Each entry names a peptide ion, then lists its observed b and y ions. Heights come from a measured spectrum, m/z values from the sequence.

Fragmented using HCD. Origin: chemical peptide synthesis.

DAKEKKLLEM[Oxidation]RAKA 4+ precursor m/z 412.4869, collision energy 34
• 187.071  35 "b2"
• 218.150  16 "y2"
• 223.148  4 "y4(2+)"
• 286.656  2 "b5(2+)"
• 289.187  7 "y3"
• 296.665  49 "y5(2+)"
• 315.166  18 "b3"
• 316.516  4 "y8(3+)"
• 350.703  46 "b6(2+)"
• 352.541  2 "b9(3+)"
• 359.215  23 "y9(3+)"
• 361.187  19 "y6(2+)"
• 401.913  26 "y10(3+)"
• 407.245  35 "b7(2+)"
• 417.729  82 "y7(2+)"
• 444.209  65 "b4"
• 444.927  11 "y11(3+)"
• 453.587  9 "b11(3+)"
• 463.787  12 "b8(2+)"
• 474.271  72 "y8(2+)"
• 477.266  14 "b12(3+)"
• 487.625  100 "y12(3+)"
• 511.304  60 "y13(3+)"
• 519.964  19 "b13(3+)"
• 538.318  32 "y9(2+)"
• 572.304  12 "b5"
• 592.324  12 "y5"
• 601.826  4 "b10(2+)"
• 602.366  12 "y10(2+)"
• 666.887  19 "y11(2+)"
• 700.399  7 "b6"
• 721.366  25 "y6"
• 813.483  4 "b7"
• 834.450  11 "y7"
• 947.534  4 "y8"

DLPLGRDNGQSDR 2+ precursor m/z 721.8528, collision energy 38
• 175.119  47 "y1"
• 229.118  5 "b2"
• 290.146  2 "y2"
• 326.171  5 "b3"
• 377.178  3 "y3"
• 474.218  2 "y8(2+)"
• 502.729  3 "y9(2+)"
• 505.237  2 "y4"
• 559.271  2 "y10(2+)"
• 562.258  5 "y5"
• 607.797  20 "y11(2+)"
• 652.378  7 "b6"
• 664.339  100 "y12(2+)"
• 676.301  22 "y6"
• 767.405  7 "b7"
• 791.328  10 "y7"
• 1066.528  2 "b10"
• 1153.560  8 "b11"
• 1268.587  9 "b12"

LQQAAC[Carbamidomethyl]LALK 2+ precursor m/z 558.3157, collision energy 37
• 147.113  44 "y1"
• 242.150  100 "b2"
• 260.197  41 "y2"
• 302.678  2 "y5(2+)"
• 331.234  54 "y3"
• 338.197  2 "y6(2+)"
• 370.208  14 "b3"
• 441.246  3 "b4"
• 444.318  37 "y4"
• 512.283  2 "b5"
• 604.349  40 "y5"
• 672.313  2 "b6"
• 675.386  46 "y6"
• 746.423  54 "y7"
• 874.482  41 "y8"
• 1002.540  2 "y9"

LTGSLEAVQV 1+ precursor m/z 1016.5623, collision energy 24
• 246.145  5 "y2"
• 345.213  2 "y3"
• 359.193  2 "b4"
• 416.250  3 "y4"
• 472.277  3 "b5"
• 545.293  8 "y5"
• 601.319  15 "b6"
• 672.356  43 "b7"
• 771.425  100 "b8"
• 802.430  5 "y8"
• 899.483  49 "b9"
• 903.478  1 "y9"

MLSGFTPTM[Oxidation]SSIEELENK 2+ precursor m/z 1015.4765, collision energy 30
• 147.113  5 "y1"
• 245.132  36 "b2"
• 261.156  38 "y2"
• 332.164  12 "b3"
• 389.185  11 "b4"
• 390.198  23 "y3"
• 503.282  28 "y4"
• 536.254  14 "b5"
• 632.325  24 "y5"
• 637.301  19 "b6"
• 697.329  51 "y12(2+)"
• 747.853  19 "y13(2+)"
• 761.368  33 "y6"
• 874.452  10 "y7"
• 961.484  21 "y8"
• 1048.516  30 "y9"
• 1195.551  14 "y10"
• 1296.599  10 "y11"
• 1393.651  100 "y12"
• 1494.699  24 "y13"

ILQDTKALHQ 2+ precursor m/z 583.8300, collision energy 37
• 147.076  100 "y1"
• 227.175  28 "b2"
• 284.135  75 "y2"
• 397.219  23 "y3"
• 468.257  27 "y4"
• 470.746  13 "y8(2+)"
• 596.352  18 "y5"
• 697.399  45 "y6"
• 812.426  53 "y7"
• 940.485  25 "y8"